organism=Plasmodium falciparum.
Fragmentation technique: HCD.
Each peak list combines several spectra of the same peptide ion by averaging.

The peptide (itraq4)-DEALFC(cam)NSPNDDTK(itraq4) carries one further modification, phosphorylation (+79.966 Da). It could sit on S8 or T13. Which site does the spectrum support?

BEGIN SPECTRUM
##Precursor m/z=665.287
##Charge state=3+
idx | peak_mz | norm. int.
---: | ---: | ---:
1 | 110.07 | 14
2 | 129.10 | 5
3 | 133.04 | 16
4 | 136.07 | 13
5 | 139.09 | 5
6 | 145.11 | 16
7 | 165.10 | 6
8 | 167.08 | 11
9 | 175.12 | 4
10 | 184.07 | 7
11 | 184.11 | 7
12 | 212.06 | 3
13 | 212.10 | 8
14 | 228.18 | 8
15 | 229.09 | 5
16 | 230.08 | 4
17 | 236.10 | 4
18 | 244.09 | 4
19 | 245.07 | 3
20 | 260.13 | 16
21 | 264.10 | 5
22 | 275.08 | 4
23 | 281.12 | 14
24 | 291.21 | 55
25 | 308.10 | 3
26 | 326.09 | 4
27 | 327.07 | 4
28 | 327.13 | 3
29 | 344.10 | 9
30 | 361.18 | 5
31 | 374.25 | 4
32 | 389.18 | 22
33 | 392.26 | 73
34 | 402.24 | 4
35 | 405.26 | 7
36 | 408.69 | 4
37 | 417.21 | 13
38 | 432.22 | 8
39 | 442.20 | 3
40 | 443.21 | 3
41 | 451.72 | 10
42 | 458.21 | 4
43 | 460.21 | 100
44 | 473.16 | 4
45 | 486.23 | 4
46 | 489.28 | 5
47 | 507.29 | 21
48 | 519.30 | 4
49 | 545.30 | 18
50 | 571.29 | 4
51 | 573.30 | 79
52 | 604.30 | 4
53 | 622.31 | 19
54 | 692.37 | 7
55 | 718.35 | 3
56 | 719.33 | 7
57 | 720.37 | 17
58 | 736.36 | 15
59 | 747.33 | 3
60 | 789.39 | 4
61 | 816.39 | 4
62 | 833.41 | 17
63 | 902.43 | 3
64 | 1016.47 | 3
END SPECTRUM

S8 fits y2 at 392.26, y3 at 507.29 and y4 at 622.31; the alternative, T13, fails to. With the modification at S8, the peptide reads (itraq4)-DEALFC(cam)NS(ph)PNDDTK(itraq4).

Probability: 99%
Assigned peaks: 460.21 b3, 573.30 b4, 392.26 y2, 291.21 y1, 389.18 b2, 507.29 y3, 622.31 y4, 545.30 a4, 833.41 y6, 720.37 b5, 145.11 cleaved tag, 260.13 b1, 133.04 C(cam) immonium, 736.36 y5, 417.21 y6++, 451.72 y7-H3PO4++, 432.22 a3, 212.10 int PN, 719.33 y5-NH3, 184.11 int PN-CO, 692.37 a5, 489.28 y3-H2O, 361.18 a2, 230.08 int ND, 374.25 y2-H2O, 275.08 int C(cam)N, 604.30 y4-H2O, 816.39 y6-NH3, 408.69 y6-NH3++, 327.13 int PND, 442.20 b3-H2O, 902.43 y7-H3PO4, 308.10 int FC(cam), 718.35 y5-H2O, 1016.47 y8-H3PO4